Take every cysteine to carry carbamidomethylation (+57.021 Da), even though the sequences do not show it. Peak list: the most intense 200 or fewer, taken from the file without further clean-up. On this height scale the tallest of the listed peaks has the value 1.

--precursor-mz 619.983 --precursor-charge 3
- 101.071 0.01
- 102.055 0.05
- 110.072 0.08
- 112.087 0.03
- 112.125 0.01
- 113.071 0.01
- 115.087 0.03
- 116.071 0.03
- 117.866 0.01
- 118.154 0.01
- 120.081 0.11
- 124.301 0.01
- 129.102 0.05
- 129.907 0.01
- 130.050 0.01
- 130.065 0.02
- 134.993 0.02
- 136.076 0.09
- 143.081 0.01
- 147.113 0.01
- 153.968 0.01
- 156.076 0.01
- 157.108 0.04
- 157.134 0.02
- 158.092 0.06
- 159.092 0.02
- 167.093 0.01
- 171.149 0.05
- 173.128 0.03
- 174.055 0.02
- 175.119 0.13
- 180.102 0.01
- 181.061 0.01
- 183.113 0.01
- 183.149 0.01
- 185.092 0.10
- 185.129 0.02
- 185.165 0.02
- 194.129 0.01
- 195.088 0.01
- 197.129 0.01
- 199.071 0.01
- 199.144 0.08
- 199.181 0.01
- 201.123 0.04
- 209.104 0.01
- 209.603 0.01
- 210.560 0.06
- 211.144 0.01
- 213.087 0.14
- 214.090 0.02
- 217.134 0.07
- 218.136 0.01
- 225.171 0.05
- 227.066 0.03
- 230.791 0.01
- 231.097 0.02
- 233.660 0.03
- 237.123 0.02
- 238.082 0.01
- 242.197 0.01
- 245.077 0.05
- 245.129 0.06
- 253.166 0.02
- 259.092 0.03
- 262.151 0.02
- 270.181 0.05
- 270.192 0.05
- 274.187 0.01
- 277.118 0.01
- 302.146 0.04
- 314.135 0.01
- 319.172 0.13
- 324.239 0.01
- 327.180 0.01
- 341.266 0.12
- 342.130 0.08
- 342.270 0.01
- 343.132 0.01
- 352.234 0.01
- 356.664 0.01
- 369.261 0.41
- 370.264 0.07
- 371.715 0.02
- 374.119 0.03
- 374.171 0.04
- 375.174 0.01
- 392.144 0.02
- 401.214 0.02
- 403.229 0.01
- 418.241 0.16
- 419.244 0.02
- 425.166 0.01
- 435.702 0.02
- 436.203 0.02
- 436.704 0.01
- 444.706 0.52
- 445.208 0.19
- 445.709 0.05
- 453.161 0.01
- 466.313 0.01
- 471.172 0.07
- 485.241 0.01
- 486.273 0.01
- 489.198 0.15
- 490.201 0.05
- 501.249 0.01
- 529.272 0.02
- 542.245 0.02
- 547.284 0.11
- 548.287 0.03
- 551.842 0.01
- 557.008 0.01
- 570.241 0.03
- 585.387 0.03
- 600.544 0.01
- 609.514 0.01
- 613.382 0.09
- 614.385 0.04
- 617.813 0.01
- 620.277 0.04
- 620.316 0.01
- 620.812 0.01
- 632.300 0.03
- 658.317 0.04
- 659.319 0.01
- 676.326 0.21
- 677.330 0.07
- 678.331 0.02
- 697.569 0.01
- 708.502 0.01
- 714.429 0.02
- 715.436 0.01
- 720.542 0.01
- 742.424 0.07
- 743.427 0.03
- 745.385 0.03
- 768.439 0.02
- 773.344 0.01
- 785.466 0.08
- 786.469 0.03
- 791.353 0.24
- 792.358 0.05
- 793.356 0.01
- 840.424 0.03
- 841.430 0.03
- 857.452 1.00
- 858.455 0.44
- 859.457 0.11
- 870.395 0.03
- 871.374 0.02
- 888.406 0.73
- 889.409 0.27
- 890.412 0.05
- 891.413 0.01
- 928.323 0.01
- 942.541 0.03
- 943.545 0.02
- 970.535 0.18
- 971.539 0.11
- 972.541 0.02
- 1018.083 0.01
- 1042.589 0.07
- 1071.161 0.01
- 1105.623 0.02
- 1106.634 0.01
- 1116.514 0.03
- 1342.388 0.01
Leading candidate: RLVPFEDLPDEEVGSR (confidence 99%)
Formula: C81H128N22O28
Theoretical neutral mass: 1856.9268 Da
Source protein: Glutamate synthase [NADPH] large chain (gltB, P09831)
Protein's organism: Escherichia coli
Assigned peaks: 857.452 (b7) | 888.406 (y8) | 444.706 (y8^2+) | 858.455 (b7 13C) | 369.261 (b3) | 889.409 (y8 13C) | 791.353 (y7) | 676.326 (y6) | 445.208 (y8^2+ 13C) | 970.535 (b8) | 418.241 (y4) | 489.198 (internal PFED) | 213.087 (internal PD) | 175.119 (y1) | 319.172 (y3) | 341.266 (a3) | 971.539 (b8 13C) | 859.457 (b7 13C2) | 547.284 (y5) | 120.081 (immonium F) | 185.092 (internal PD-CO) | 613.382 (b5) | 342.130 (internal PDE) | 370.264 (b3 13C) | 677.330 (y6 13C) | 217.134 (internal PF-CO) | 742.424 (b6) | 471.172 (internal PDEE) | 158.092 (y1-NH3) | 245.129 (internal PF) | 445.709 (y8^2+ 13C2) | 490.201 (internal PFED 13C) | 245.077 (internal ED) | 792.358 (y7 13C) | 102.055 (immonium E) | 270.192 (b2) | 890.412 (y8 13C2) | 658.317 (y6-H2O) | 302.146 (y3-NH3) | 614.385 (b5 13C) | 157.108 (y1-H2O) | 374.171 (internal PFE) | 585.387 (a5) | 840.424 (b7-NH3) | 374.119 (internal DEE) | 112.087 (immonium R-NH3) | 259.092 (internal EE) | 942.541 (a8) | 233.660 (b4^2+) | 1116.514 (y10) | 743.427 (b6 13C) | 548.287 (y5 13C) | 227.066 (internal ED-H2O) | 841.430 (b7-NH3 13C) | 570.241 (internal PDEEV) | 870.395 (y8-H2O) | 529.272 (y5-H2O) | 419.244 (y4 13C) | 972.541 (b8 13C2) | 253.166 (b2-NH3) | 214.090 (internal PD 13C) | 435.702 (y8-H2O^2+) | 714.429 (a6) | 392.144 (internal FED) | 401.214 (y4-NH3) | 943.545 (a8 13C) | 678.331 (y6 13C2) | 436.203 (y8-H2O^2+ 13C) | 262.151 (y2) | 231.097 (internal EE-CO) | 871.374 (y8-NH3) | 371.715 (b6^2+) | 793.356 (y7 13C2) | 659.319 (y6-H2O 13C) | 773.344 (y7-H2O) | 242.197 (a2) | 342.270 (a3 13C) | 891.413 (y8 13C3) | 715.436 (a6 13C) | 277.118 (internal FE) | 352.234 (b3-NH3) | 197.129 (internal VP) | 436.704 (y8-H2O^2+ 13C2) | 183.149 (internal LP-CO) | 501.249 (y9^2+) | 375.174 (internal PFE 13C) | 466.313 (b4) | 211.144 (internal LP) | 218.136 (internal PF-CO 13C) | 343.132 (internal PDE 13C)

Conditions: The sample under study is from Escherichia coli. For digestion, trypsin was used. Tandem mass spectra were obtained on Q Exactive.